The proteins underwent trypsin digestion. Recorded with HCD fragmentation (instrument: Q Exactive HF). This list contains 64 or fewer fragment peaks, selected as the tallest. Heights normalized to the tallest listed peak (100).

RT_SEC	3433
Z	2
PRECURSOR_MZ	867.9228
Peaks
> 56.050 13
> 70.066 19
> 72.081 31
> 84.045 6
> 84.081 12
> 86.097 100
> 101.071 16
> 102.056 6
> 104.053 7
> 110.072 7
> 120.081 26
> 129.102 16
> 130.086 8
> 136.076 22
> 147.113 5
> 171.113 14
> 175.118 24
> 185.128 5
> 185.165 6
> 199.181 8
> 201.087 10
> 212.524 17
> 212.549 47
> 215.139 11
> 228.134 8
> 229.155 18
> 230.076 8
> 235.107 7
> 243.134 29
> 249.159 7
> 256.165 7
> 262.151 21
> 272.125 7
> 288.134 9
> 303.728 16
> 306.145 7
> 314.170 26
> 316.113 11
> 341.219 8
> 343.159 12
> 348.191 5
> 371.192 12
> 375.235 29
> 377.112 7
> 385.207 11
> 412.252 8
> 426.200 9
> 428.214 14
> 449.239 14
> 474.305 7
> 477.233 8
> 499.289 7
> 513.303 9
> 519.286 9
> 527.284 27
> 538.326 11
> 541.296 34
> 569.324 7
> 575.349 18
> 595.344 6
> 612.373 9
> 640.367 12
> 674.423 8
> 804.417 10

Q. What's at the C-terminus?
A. Arginine, R.

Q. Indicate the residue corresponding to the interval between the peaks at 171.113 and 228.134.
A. A difference of 57.021 is observed; it matches glycine (G), residue mass 57.021.

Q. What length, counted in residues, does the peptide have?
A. Number of residues: 16.

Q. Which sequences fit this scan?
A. LGGDM[+15.9949]SFSSYVTVISR
Chance of being right: 99%

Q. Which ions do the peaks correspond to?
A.
immonium V	72.081
immonium L/I	86.097
immonium M	104.053
immonium F	120.081
immonium Y	136.076
b2	171.113
y1	175.118
b3	228.134
GGD internal	230.076
y2	262.151
b4	343.159
y3	375.235
GGDM[+15.9949] internal	377.112
b5-CH4SO	426.200
y4	474.305
y5	575.349
y6	674.423
Likely co-fragmented peptide: LEAYLQTIGLDSSAVR (2+), giving b2 243.134, b3 314.170, b4 477.233, y5 519.286, y8 804.417